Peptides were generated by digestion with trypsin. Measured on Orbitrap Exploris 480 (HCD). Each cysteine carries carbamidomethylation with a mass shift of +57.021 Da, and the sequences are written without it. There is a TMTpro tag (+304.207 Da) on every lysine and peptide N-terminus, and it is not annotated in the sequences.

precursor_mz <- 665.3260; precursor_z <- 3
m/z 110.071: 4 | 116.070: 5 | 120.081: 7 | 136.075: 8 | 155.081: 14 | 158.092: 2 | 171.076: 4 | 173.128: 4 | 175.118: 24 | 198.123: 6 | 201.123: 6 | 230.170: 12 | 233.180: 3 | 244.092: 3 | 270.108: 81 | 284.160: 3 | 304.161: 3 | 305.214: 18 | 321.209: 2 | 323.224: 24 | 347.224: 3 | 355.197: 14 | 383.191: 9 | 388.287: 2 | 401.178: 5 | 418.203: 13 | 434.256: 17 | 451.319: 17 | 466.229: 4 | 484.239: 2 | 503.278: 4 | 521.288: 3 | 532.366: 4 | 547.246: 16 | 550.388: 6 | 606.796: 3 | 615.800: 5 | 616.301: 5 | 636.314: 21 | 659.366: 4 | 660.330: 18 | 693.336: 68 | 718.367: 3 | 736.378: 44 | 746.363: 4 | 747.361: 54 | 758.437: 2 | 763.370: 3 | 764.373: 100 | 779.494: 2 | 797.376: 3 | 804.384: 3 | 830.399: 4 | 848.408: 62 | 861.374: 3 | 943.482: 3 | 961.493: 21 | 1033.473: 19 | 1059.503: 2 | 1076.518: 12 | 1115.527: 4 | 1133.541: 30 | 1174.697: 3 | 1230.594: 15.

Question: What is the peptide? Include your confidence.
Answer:
1) ESDGAPGDLTSLENER	confident, 99%

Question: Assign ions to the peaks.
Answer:
| m/z | ion |
|---|---|
| 155.081 | internal PG |
| 158.092 | y(1)-NH3 |
| 173.128 | internal SL-CO |
| 175.118 | y(1) |
| 201.123 | internal SL |
| 244.092 | internal EN |
| 270.108 | internal PGD |
| 304.161 | y(2) |
| 305.214 | cleaved tag |
| 383.191 | internal PGDL |
| 401.178 | y(3)-NH3 |
| 418.203 | y(3) |
| 434.256 | b(1) |
| 484.239 | internal PGDLT |
| 503.278 | b(2)-H2O |
| 521.288 | b(2) |
| 547.246 | y(4) |
| 606.796 | y(11)-H2O++ |
| 615.800 | y(11)++ |
| 616.301 | y(11)++ 13C |
| 636.314 | b(3) |
| 660.330 | y(5) |
| 693.336 | b(4) |
| 736.378 | a(5) |
| 746.363 | b(5)-H2O |
| 747.361 | y(6) |
| 764.373 | b(5) |
| 830.399 | y(7)-H2O |
| 848.408 | y(7) |
| 943.482 | y(8)-H2O |
| 961.493 | y(8) |
| 1033.473 | b(8) |
| 1076.518 | y(9) |
| 1115.527 | y(10)-H2O |
| 1133.541 | y(10) |
| 1230.594 | y(11) |